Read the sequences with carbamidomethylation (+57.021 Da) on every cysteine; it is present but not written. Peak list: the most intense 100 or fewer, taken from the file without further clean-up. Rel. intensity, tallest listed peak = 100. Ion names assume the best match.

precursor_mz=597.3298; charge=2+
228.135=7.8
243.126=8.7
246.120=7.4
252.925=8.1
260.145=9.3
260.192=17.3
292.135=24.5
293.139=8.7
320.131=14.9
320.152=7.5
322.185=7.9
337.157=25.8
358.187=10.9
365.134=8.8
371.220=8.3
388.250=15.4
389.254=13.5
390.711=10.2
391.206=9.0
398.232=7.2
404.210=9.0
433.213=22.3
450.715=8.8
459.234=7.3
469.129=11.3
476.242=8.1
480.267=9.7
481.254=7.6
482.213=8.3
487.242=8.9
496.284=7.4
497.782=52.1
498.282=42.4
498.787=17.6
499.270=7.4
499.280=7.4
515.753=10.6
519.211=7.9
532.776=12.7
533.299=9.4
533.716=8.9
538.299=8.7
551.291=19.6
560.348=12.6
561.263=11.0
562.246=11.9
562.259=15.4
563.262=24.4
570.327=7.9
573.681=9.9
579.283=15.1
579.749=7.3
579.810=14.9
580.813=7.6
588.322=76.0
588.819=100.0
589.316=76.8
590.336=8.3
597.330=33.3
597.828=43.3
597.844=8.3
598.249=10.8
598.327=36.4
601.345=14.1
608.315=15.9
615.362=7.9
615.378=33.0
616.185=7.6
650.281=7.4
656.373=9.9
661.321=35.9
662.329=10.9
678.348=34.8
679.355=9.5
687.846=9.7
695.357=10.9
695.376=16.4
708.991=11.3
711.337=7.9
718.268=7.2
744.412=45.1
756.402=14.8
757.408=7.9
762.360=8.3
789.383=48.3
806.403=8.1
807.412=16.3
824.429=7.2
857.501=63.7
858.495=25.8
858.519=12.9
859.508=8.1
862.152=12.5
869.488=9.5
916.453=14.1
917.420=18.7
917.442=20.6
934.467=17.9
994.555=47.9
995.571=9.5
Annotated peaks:
y2	260.19
b3-NH3	320.13
int. AHL	322.19
b3	337.16
y3-NH3	371.22
y3	388.25
b4-NH3	433.21
y8(2+)	497.78
y8(2+) iso1	498.28
y8(2+) iso2	498.79
y9(2+)	533.30
b5-H2O	561.26
b5-NH3	562.26
b5	579.28
precursor-H2O(2+)	588.32
precursor-NH3(2+)	588.82
precursor-NH3(2+) iso1	589.32
precursor(2+)	597.33
precursor(2+) iso1	597.83
precursor(2+) iso2	598.33
y5	615.38
b6-NH3	661.32
b6-NH3 iso1	662.33
b6	678.35
b6 iso1	679.36
y6	744.41
b7-NH3	789.38
b7	806.40
y7	857.50
b8-H2O	916.45
b8-NH3	917.44
b8	934.47
y8	994.56
What it could be:
1. QAHLEVQQLK (99%)
Calculated monoisotopic mass: 1192.6564 Da | Error: -9.5 ppm | Backbone bonds with an ion: 8 of 9 | Neutral mass: 1192.645 Da | Termini: one end was not made by the enzyme | Order not fixed by the main ion series: L9-K10

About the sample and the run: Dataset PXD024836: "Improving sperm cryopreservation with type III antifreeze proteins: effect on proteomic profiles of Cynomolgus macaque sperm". The sample: organism: Macaca fascicularis; material: sperm. The digesting enzyme was trypsin. Acquired on timsTOF Pro.